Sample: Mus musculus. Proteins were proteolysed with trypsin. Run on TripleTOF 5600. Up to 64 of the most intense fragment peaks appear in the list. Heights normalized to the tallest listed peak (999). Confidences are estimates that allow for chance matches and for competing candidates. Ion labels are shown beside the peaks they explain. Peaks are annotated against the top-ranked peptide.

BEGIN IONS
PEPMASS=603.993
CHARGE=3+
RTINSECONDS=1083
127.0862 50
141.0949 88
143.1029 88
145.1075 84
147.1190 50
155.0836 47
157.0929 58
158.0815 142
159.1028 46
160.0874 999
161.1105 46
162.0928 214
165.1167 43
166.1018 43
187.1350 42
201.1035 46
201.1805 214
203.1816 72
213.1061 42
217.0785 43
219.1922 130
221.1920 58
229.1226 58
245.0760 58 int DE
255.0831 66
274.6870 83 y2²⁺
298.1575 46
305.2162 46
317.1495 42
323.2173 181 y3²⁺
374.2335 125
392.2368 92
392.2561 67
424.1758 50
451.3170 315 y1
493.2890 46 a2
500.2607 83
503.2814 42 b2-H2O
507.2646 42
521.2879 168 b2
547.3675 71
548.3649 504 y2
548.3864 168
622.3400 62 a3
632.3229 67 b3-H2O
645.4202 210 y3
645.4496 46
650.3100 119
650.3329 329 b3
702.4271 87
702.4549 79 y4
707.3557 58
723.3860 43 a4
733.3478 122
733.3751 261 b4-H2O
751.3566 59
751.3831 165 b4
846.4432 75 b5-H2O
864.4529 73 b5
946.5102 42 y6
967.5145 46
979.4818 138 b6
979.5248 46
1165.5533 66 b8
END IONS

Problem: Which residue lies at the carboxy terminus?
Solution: That is lysine (K).

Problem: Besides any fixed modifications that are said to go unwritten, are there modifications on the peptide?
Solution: Yes. Modification list: an iTRAQ 8-plex tag on the N-terminus and an iTRAQ 8-plex tag on K11.

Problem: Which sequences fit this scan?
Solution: {"[+304.2054]-SEETLDEGPPK[+304.2054]": 0.99}

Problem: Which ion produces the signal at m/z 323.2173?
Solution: Ion y3²⁺ is the peak at m/z 323.2173: the last 3 residues (PPK), charge 2+.

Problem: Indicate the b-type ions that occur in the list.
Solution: b2, b3, b4, b5, b6 and b8.

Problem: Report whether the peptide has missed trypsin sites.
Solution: The peptide contains none.